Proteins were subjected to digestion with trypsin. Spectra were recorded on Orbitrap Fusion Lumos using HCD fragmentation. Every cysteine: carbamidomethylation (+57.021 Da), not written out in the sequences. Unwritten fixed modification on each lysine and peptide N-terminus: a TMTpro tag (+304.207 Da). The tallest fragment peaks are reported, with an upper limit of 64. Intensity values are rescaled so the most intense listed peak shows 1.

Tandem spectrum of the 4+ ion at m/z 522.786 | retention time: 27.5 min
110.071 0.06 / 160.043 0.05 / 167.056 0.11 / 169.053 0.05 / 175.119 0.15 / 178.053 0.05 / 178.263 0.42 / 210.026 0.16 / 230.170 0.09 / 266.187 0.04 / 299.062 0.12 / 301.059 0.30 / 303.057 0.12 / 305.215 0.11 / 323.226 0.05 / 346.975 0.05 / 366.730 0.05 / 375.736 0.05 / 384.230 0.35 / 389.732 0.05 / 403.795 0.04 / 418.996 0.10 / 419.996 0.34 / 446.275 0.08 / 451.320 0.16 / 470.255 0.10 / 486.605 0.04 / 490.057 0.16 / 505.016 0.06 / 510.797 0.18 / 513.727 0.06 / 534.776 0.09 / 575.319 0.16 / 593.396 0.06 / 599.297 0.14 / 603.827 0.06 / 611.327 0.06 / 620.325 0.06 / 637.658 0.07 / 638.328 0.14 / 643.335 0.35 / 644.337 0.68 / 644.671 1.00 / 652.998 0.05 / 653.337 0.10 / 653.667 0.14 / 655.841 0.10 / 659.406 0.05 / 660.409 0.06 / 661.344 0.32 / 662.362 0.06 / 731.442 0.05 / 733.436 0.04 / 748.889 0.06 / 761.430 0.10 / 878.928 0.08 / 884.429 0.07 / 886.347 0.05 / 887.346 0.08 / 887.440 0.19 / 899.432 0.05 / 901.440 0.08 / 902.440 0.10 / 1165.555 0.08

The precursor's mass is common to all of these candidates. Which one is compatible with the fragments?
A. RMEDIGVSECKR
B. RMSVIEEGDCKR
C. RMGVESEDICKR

It's B: RMSVIEEGDCKR. In terms of matched b and y ions, the counts are 4 for A, 13 for B and 4 for C.

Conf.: very strong, 99%
Ions assigned: 384.230: y3++, 661.344: b9++, 510.797: b6++, 575.319: b7++, 175.119: y1, 599.297: y7++, 305.215: cleaved tag, 761.430: b4-NH3, 655.841: y8++, 470.255: y5++, 534.776: y6++, 446.275: b5++, 662.362: b3-NH3, 748.889: y10++, 603.827: b8++, 389.732: b4++